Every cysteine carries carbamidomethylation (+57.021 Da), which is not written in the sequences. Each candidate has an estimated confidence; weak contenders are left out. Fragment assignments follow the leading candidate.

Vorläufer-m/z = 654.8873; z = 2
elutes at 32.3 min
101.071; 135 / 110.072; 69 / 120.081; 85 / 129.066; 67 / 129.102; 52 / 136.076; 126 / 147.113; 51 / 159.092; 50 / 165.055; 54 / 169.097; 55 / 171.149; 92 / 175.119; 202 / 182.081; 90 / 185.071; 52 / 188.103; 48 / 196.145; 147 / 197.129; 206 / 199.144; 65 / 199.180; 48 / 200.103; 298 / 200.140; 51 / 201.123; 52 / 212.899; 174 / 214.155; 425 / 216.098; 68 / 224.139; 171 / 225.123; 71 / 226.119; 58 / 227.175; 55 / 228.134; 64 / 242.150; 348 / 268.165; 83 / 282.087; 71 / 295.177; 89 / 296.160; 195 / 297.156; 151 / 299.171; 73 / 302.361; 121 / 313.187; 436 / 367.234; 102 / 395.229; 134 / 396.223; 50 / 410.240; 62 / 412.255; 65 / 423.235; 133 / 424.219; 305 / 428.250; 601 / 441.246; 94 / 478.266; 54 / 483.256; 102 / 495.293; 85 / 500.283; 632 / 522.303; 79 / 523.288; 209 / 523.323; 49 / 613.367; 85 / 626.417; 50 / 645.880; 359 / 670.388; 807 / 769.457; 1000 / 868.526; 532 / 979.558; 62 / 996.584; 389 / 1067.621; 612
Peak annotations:
| m/z | ion |
|---|---|
| 175.119 | y1 |
| 500.283 | y4 |
| 613.367 | y5 |
| 670.388 | y6 |
| 769.457 | y7 |
| 868.526 | y8 |
| 996.584 | y9 |
| 1067.621 | y10 |
| 242.150 | b2 |
| 313.187 | b3 |
| 441.246 | b4 |
| 483.256 | y4-NH3 |
| 979.558 | y9-NH3 |
| 224.139 | b2-H2O |
| 225.123 | b2-NH3 |
| 295.177 | b3-H2O |
| 296.160 | b3-NH3 |
| 423.235 | b4-H2O |
| 424.219 | b4-NH3 |
| 522.303 | b5-H2O |
| 523.288 | b5-NH3 |
| 101.071 | a1 |
| 214.155 | a2 |
| 645.880 | parent-H2O²⁺ |
| 171.149 | int. VV-CO |
| 197.129 | int. PV |
| 199.144 | int. VV |
| 200.103 | int. AQ |
| 200.140 | int. QV-CO |
| 228.134 | int. QV |
| 268.165 | int. GIP |
| 299.171 | int. AQV |
| 367.234 | int. VGIP |
| 412.255 | int. LAQV |
Possible sequences:
#1 QLAQVVGIPVER: secure
Mods: none | Monoisotopic mass: 1307.7561 Da | Mass error: +3.0 ppm | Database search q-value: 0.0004 | Source protein: Translation initiation factor IF-2 (infB, Q5ZRV4) | Protein positions: 8-19 | Species: Legionella pneumophila | Measured neutral mass: 1307.760 Da | Stretches of unproven order: Q1-L2, P9-E11

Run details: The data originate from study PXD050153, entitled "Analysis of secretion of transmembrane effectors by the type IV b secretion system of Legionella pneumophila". The sample originates from Legionella pneumophila. Digestion of the proteins employed trypsin. Fragment spectra were generated by HCD and measured on Q Exactive.